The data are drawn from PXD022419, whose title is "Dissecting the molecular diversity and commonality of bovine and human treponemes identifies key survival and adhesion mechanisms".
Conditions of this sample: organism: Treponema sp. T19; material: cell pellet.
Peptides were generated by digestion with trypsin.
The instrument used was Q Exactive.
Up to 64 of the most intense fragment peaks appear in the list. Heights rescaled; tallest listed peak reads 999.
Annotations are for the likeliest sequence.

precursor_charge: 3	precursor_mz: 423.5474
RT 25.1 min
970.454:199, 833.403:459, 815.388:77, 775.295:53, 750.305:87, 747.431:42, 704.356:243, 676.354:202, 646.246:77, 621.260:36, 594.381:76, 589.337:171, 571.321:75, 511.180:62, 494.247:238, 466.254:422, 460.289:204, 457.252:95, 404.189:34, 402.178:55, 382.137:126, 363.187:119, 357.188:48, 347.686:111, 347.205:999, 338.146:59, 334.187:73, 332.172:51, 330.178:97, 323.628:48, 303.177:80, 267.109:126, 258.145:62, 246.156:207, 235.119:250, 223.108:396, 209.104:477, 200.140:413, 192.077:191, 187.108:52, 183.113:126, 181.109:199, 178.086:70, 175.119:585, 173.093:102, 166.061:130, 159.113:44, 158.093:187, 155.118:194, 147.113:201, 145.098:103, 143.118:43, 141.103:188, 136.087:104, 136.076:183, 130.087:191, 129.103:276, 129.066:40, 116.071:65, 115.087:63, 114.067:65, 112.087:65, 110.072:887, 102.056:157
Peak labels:
ion	m/z
y1 +R	175.119
y2 +A	246.156
y3 +T	347.205
y4 +I	460.289
y5 +E	589.337
y6 +D	704.356
y7 +E	833.403
y8 +H	970.454
y1-NH3	158.093
y3-NH3	330.178
y5-H2O	571.321
y7-H2O	815.388
a2	200.140
internal TA-CO	145.098
internal TA	173.093
internal AH-CO	181.109
internal AH	209.104
internal HE	267.109
internal AHE	338.146
internal HED	382.137
internal HEDE	511.180
immonium E	102.056
immonium H	110.072
immonium R-NH3	112.087
Candidate sequences:
* NIAHEDEITAR - secure, 99%
Chemical formula: C52H85N17O20
Calculated monoisotopic mass: 1267.6157 Da
Explained intensity: 56%
Bond coverage: 8 of 10
From protein: Tetratricopeptide repeat protein (HMPREF9195_01584, A0AA87NQ19)
Location: 16-26
Residues whose order the peaks leave open: N1-A3